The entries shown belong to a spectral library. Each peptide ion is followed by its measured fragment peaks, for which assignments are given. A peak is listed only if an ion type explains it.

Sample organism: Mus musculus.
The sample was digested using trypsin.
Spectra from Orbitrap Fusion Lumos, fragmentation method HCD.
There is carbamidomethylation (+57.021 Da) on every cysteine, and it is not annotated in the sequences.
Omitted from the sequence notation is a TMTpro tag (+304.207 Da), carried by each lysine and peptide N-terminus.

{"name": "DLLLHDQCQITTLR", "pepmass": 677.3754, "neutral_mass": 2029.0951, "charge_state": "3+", "peaks": {"110.071": [72, "immonium H"], "175.119": [26, "y1"], "251.150": [8, "internal LH"], "253.093": [21, "internal HD"], "288.204": [7, "y2"], "389.251": [7, "y3"], "420.242": [31, "b1"], "448.780": [12, "b5(2+)"], "490.299": [21, "y4"], "506.294": [31, "b6(2+)"], "533.326": [48, "b2"], "570.323": [14, "b7(2+)"], "603.384": [15, "y5"], "618.416": [9, "a3"], "636.309": [30, "y10(2+)"], "646.410": [100, "b3"], "650.338": [12, "b8(2+)"], "671.699": [12, "precursor-17(3+)"], "714.364": [10, "b9(2+)"], "731.441": [15, "y6"], "731.502": [10, "a4"], "759.495": [88, "b4"], "770.910": [6, "b10(2+)"], "891.473": [38, "y7"], "1002.504": [17, "y8-17"], "1019.532": [54, "y8"], "1117.541": [6, "y9-17"], "1134.558": [90, "y9"], "1271.617": [41, "y10"], "1384.700": [14, "y11"]}}
Match probability: 99%

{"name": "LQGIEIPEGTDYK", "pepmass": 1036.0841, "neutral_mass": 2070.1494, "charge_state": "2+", "peaks": {"305.214": [29, "intact tag"], "390.303": [24, "a1"], "418.298": [29, "b1"], "451.320": [23, "y1"], "500.197": [7, "internal PEGTD"], "546.355": [27, "b2"], "603.378": [22, "b3"], "614.382": [35, "y2"], "688.468": [15, "a4"], "716.463": [29, "b4"], "729.407": [10, "y3"], "817.509": [14, "a5"], "830.455": [7, "y4"], "845.505": [100, "b5"], "887.480": [15, "y5"], "930.594": [16, "a6"], "958.591": [45, "b6"], "1095.566": [12, "y7-18"], "1113.573": [78, "y7"], "1226.648": [8, "y8"]}}
Match probability: 99%

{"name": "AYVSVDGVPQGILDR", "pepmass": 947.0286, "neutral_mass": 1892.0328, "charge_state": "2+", "peaks": {"175.119": [78, "y1"], "226.118": [14, "internal PQ"], "283.140": [15, "internal PQG"], "305.214": [32, "intact tag"], "348.257": [23, "a1"], "376.251": [60, "b1"], "396.225": [11, "internal PQGI"], "511.321": [9, "a2"], "539.316": [44, "b2"], "624.338": [10, "internal PQGILD"], "638.383": [23, "b3"], "725.417": [14, "b4"], "781.418": [12, "y7-17"], "798.449": [30, "y7"], "939.512": [19, "b6"], "954.535": [90, "y9"], "955.541": [100, "y9 isotope"], "996.532": [12, "b7"], "1095.603": [14, "b8"], "1096.604": [16, "b8 isotope"], "1255.672": [11, "y12"]}}
Match probability: 99%